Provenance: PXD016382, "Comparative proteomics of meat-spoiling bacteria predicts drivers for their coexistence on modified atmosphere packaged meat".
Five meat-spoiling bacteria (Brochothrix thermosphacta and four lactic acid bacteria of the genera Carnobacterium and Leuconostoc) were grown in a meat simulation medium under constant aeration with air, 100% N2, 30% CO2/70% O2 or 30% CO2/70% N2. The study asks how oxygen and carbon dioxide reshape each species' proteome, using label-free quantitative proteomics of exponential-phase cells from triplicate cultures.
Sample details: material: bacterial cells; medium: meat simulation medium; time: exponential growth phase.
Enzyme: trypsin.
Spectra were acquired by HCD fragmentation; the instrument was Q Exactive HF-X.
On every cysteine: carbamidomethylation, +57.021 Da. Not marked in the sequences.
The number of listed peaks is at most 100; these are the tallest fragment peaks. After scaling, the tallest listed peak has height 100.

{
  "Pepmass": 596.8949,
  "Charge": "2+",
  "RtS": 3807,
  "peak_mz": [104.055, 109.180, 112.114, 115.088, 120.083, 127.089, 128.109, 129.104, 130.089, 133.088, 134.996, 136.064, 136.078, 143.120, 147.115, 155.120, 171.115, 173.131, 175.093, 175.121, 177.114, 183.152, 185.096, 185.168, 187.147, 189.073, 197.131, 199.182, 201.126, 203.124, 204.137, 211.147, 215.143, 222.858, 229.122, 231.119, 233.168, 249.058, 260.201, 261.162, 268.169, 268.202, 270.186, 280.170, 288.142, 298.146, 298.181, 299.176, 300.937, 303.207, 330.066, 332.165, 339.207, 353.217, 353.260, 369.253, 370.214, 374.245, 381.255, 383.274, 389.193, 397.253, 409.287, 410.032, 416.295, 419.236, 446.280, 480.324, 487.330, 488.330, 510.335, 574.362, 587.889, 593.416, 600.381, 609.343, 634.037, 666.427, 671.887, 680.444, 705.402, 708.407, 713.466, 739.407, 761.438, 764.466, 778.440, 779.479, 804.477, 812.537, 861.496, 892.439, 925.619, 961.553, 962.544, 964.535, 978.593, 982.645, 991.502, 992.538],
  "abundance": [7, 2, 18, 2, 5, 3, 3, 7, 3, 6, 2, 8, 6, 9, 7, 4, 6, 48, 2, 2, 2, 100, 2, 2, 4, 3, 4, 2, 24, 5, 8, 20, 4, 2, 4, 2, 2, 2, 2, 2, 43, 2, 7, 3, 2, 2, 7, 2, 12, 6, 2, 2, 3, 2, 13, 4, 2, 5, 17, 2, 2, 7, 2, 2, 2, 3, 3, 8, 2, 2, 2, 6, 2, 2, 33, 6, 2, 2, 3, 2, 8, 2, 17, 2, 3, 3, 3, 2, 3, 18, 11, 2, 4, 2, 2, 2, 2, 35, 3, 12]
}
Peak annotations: 147.115 = y1+ | 204.137 = y2+ | 303.207 = y3+ | 416.295 = y4+ | 600.381 = y6+ | 713.466 = y7+ | 812.537 = y8+ | 925.619 = y9+ | 982.645 = y10+ | 211.147 = b2+ | 268.169 = b3+ | 381.255 = b4+ | 480.324 = b5+ | 593.416 = b6+ | 129.104 = y1-H2O+ | 130.089 = y1-NH3+ | 183.152 = a2+ | 353.260 = a4+ | 587.889 = prec-H2O++ | 143.120 = internal IG-CO | 171.115 = internal IG | 173.131 = internal SL-CO | 185.096 = internal PS | 201.126 = internal SL | 270.186 = internal GLV | 280.170 = internal LPS-H2O | 298.181 = internal LPS | 383.274 = internal IGLV | 397.253 = internal VLPS
Leading candidate: [Delta:H(2)C(2)]-AIGLVLPSLVGK - 0.90
PTMs: an acetaldehyde adduct on the N-terminus; Matched intensity: 65%; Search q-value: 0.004; Observed mass: 1191.775 Da; Residues whose order the peaks leave open: A1-I2, P7-S8